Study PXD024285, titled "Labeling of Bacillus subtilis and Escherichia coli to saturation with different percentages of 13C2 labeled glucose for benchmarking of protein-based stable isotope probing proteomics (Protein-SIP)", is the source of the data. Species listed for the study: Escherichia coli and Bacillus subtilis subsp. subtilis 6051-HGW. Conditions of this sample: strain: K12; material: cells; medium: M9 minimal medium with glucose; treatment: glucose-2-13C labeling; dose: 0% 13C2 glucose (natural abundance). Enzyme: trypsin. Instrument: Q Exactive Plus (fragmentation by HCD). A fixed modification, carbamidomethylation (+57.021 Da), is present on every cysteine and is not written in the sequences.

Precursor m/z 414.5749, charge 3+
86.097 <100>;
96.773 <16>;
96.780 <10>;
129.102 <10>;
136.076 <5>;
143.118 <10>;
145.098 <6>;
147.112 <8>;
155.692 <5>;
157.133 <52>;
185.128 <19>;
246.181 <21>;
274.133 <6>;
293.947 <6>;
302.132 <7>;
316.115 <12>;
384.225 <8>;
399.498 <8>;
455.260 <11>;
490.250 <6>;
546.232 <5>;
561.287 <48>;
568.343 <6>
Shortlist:
  AILAAAGIAEDVK	almost certain
Molecular formula: C55H96N14O18 | Monoisotopic mass: 1240.7027 Da | Precursor error: +0.1 ppm | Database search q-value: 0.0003 | Organism: Escherichia coli | Neutral mass: 1240.703 Da
Labelled peaks:
- 86.097: Imm-L/I
- 157.133: a2
- 561.287: y5
- 246.181: y2
- 185.128: b2
- 316.115: int. AED
- 129.102: y1-H2O
- 147.112: y1
- 490.250: y4
- 568.343: b7